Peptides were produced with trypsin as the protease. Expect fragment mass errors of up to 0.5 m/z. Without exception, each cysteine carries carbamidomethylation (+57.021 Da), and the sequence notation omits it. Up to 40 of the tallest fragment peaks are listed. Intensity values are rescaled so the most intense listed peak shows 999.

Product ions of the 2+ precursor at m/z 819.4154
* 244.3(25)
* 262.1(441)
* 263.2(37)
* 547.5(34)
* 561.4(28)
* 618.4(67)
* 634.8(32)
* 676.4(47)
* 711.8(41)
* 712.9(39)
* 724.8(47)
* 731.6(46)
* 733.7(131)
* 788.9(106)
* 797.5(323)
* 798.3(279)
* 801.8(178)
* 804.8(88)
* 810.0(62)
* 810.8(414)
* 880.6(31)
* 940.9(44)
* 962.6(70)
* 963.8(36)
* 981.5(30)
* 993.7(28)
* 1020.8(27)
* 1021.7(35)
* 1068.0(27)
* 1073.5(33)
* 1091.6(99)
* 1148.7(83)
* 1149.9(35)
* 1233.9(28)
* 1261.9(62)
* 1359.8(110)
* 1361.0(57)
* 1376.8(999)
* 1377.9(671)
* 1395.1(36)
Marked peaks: 244.3 (y(2)-H2O), 262.1 (y(2)), 547.5 (b(4)), 561.4 (y(5)), 618.4 (y(6)), 676.4 (b(5)), 731.6 (y(7)), 733.7 (b(6)), 810.8 (parent-H2O^2), 962.6 (y(10)), 963.8 (y(10) isotope), 1020.8 (b(9)), 1073.5 (y(11)-H2O), 1091.6 (y(11)), 1148.7 (b(11)), 1261.9 (b(12)), 1359.8 (b(13)-NH3), 1376.8 (b(13)), 1377.9 (b(13) isotope)
Rank 1: NLYREGSSIGAIDSR
Certainty: high, 99%
Competing matches: none found
Modified residues: none; Molecular formula: C68H112N22O25; Mass error: -0.4 ppm; Explained intensity: 68%; Bond coverage: 9 of 14; Residues the ladder does not order: N1-R4, S14-R15